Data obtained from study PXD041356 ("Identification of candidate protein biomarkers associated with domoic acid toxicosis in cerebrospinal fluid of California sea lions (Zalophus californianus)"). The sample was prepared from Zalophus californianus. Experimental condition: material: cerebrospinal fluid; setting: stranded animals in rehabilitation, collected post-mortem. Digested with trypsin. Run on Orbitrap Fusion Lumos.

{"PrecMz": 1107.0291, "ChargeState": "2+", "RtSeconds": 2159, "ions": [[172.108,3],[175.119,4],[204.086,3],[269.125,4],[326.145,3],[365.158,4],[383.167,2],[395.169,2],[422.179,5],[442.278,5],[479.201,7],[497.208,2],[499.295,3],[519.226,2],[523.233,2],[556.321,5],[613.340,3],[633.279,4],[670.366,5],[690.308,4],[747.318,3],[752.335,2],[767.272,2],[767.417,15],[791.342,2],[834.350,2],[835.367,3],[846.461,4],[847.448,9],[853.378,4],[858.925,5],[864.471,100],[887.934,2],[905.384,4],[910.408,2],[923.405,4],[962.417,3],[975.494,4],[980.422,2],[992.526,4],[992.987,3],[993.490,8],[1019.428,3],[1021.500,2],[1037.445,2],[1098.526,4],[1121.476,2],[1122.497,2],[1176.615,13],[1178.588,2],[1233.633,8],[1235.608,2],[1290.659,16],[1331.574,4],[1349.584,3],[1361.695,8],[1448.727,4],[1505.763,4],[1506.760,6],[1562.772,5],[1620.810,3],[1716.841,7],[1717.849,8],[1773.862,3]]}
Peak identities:
* 175.119 = y1
* 269.125 = internal GGGP
* 326.145 = b5
* 365.158 = b6-H2O
* 383.167 = b6
* 422.179 = b7-H2O
* 442.278 = y4
* 479.201 = b8-H2O
* 497.208 = b8
* 499.295 = y5
* 556.321 = y6
* 613.340 = y7
* 633.279 = b10-H2O
* 670.366 = y8
* 747.318 = b12-H2O
* 767.417 = y9
* 834.350 = b13-H2O
* 847.448 = y10-NH3
* 858.925 = y21 2+
* 864.471 = y10
* 905.384 = b14-H2O
* 923.405 = b14
* 962.417 = b15-H2O
* 975.494 = y11-NH3
* 980.422 = b15
* 992.526 = y11
* 992.987 = y25 2+
* 1019.428 = b16-H2O
* 1021.500 = y26 2+
* 1037.445 = b16
* 1098.526 = p-NH3 2+
* 1176.615 = y13
* 1233.633 = y14
* 1290.659 = y15
* 1331.574 = b19-H2O
* 1349.584 = b19
* 1361.695 = y16
* 1448.727 = y17
* 1505.763 = y18
* 1506.760 = y18 isotope
* 1562.772 = y19
* 1716.841 = y21
* 1717.849 = y21 isotope
* 1773.862 = y22
Best hit: GGGGPGGGPGGGSAGGPSQPPGGGGPGIR, confident
PTMs: none | Calculated monoisotopic mass: 2212.0370 Da | Matched intensity: 85% | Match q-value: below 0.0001 | Protein: Far upstream element-binding protein 2 (LOC113917464, A0A6J2CG36) | Order not shown by the fragments: P9-G10, P17-S18, P26-I28